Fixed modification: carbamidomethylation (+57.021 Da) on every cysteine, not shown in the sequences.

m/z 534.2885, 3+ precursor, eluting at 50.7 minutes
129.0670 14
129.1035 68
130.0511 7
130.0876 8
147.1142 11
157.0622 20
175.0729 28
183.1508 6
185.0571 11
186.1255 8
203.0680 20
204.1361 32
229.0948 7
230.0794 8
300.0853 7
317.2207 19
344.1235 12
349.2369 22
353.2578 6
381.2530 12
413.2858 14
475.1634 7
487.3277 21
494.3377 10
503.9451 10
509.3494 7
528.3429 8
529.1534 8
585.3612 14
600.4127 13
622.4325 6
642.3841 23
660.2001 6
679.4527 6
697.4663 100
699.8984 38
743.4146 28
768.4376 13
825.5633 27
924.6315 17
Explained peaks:
147.1142  y1
204.1361  y2
317.2207  y3
487.3277  y5
600.4127  y6
697.4663  y7
349.2369  y7++
825.5633  y8
413.2858  y8++
924.6315  y9
528.3429  y10++
585.3612  y11++
642.3841  y12++
699.8984  y13++
743.4146  y14++
203.0680  b2
129.1035  y1-H2O
130.0876  y1-NH3
186.1255  y2-H2O
185.0571  b2-H2O
300.0853  b3-H2O
529.1534  b5-NH3
660.2001  b6-NH3
175.0729  a2
229.0948  internal NN
230.0794  internal DN
344.1235  internal DNN
381.2530  internal PLGL
475.1634  internal DNNM
494.3377  internal PLGLL
Peptide candidates:
  N(deam)SDNNMVKPLGLLGK (0.99)
PTMs: deamidation on N1
Calculated monoisotopic mass: 1599.8290 Da
Precursor mass error: +9.1 ppm
Backbone bonds with an ion: 13 of 14
From protein: Retinoic acid early transcript 1E (RAET1E, Q8TD07)
Taxon: Homo sapiens
Order taken from the database: G11-L12

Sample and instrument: Source species: Homo sapiens. Ions fragmented via HCD.